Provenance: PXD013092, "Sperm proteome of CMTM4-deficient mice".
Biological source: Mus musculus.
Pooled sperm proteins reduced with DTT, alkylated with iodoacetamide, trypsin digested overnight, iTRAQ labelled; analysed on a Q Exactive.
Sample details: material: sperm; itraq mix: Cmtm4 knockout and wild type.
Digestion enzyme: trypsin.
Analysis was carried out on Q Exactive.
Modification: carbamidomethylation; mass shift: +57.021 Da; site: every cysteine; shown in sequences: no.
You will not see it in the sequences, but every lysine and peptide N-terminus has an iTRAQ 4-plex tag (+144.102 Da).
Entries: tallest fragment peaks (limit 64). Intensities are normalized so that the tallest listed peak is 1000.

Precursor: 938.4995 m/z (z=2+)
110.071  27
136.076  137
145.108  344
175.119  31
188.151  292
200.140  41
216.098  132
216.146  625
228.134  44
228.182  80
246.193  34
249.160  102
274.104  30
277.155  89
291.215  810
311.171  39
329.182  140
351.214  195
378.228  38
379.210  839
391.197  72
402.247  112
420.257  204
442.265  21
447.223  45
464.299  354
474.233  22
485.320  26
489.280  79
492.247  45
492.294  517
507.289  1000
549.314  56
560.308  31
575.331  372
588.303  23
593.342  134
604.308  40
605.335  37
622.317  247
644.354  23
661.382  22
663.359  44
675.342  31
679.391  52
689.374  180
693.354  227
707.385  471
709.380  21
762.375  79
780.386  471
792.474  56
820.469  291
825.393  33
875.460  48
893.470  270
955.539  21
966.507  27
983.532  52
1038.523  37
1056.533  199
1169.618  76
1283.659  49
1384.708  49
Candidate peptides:
1. AYLTNLYLSADSEK - near certain
Mods: only the fixed ones
Theoretical neutral mass: 1874.9869 Da
Bonds covered: 13 of 13
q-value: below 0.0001
Source protein: Cytosolic 5'-nucleotidase 1B (Nt5c1b, Q91YE9)
Residues: 382-395
Species: Mus musculus
Residues the ladder does not order: none
Marked peaks:
110.071  27 "unknown"
136.076  137 "imm. Y"
145.108  344 "cleaved tag"
175.119  31 "unknown"
188.151  292 "a(1)"
200.140  41 "int NL-CO"
216.098  132 "int TN"
216.146  625 "b(1)"
228.134  44 "int NL"
228.182  80 "unknown"
246.193  34 "unknown"
249.160  102 "int YL-CO"
274.104  30 "int SAD"
277.155  89 "int YL"
291.215  810 "y(1)"
311.171  39 "int LTN-H2O"
329.182  140 "int LTN"
351.214  195 "a(2)"
378.228  38 "unknown"
379.210  839 "b(2)"
391.197  72 "int NLY"
402.247  112 "y(2)-H2O"
420.257  204 "y(2)"
442.265  21 "int LTNL"
447.223  45 "unknown"
464.299  354 "a(3)"
474.233  22 "unknown"
485.320  26 "unknown"
489.280  79 "y(3)-H2O"
492.247  45 "int YLTN"
492.294  517 "b(3)"
507.289  1000 "y(3)"
549.314  56 "unknown"
560.308  31 "unknown"
575.331  372 "b(4)-H2O"
588.303  23 "unknown"
593.342  134 "b(4)"
604.308  40 "y(4)-H2O"
605.335  37 "unknown"
622.317  247 "y(4)"
644.354  23 "unknown"
661.382  22 "unknown"
663.359  44 "unknown"
675.342  31 "y(5)-H2O"
679.391  52 "a(5)"
689.374  180 "b(5)-H2O"
693.354  227 "y(5)"
707.385  471 "b(5)"
709.380  21 "unknown"
762.375  79 "y(6)-H2O"
780.386  471 "y(6)"
792.474  56 "a(6)"
820.469  291 "b(6)"
825.393  33 "unknown"
875.460  48 "y(7)-H2O"
893.470  270 "y(7)"
955.539  21 "a(7)"
966.507  27 "b(7)-NH3"
983.532  52 "b(7)"
1038.523  37 "y(8)-H2O"
1056.533  199 "y(8)"
1169.618  76 "y(9)"
1283.659  49 "y(10)"
1384.708  49 "y(11)"